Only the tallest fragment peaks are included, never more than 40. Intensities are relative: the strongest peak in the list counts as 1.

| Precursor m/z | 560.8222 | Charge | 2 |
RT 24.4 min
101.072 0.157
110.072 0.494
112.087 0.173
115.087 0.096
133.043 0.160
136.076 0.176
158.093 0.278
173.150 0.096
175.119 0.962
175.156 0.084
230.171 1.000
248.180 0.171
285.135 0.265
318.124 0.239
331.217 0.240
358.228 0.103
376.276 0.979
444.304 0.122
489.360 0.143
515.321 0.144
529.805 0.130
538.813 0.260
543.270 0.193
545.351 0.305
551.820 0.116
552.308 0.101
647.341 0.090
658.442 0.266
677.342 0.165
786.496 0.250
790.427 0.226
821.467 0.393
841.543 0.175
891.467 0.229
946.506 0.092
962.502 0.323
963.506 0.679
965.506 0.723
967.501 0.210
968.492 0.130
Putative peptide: [+229.1629]-TITLQC[+57.0215]R
ID confidence: firm, 99%
Not ruled out: none in contention
Calculated mass: 1119.6273 Da
Intensity explained: 43%
Measured neutral mass: 1119.630 Da
Fragment assignments:
101.072 0.157 immonium Q
110.072 0.494 unknown
112.087 0.173 immonium R-NH3
115.087 0.096 unknown
133.043 0.160 immonium C(cam)
136.076 0.176 unknown
158.093 0.278 y1-NH3+
173.150 0.096 unknown
175.119 0.962 y1+
175.156 0.084 unknown
230.171 1.000 intact tag
248.180 0.171 unknown
285.135 0.265 unknown
318.124 0.239 y2-NH3+
331.217 0.240 b1+
358.228 0.103 unknown
376.276 0.979 unknown
444.304 0.122 b2+
489.360 0.143 unknown
515.321 0.144 unknown
529.805 0.130 unknown
538.813 0.260 unknown
543.270 0.193 unknown
545.351 0.305 b3+
551.820 0.116 precursor-H2O++
552.308 0.101 precursor-NH3++
647.341 0.090 unknown
658.442 0.266 b4+
677.342 0.165 y5+
786.496 0.250 b5+
790.427 0.226 y6+
821.467 0.393 unknown
841.543 0.175 unknown
891.467 0.229 unknown
946.506 0.092 unknown
962.502 0.323 unknown
963.506 0.679 unknown
965.506 0.723 unknown
967.501 0.210 unknown
968.492 0.130 unknown

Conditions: Biological source: Rattus norvegicus. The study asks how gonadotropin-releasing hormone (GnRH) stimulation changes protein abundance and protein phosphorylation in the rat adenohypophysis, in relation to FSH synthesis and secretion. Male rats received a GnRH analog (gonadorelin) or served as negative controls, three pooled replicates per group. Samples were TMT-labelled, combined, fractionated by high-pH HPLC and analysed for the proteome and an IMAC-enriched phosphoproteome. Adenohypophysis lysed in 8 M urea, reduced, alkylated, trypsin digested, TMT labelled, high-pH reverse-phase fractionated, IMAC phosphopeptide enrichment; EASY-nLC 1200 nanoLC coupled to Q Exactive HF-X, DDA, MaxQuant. Recorded for this sample: material: adenohypophysis; multiplexed conditions: negative control and GnRH (gonadorelin) treated. The peptides result from digestion with trypsin. Dissociation method: HCD.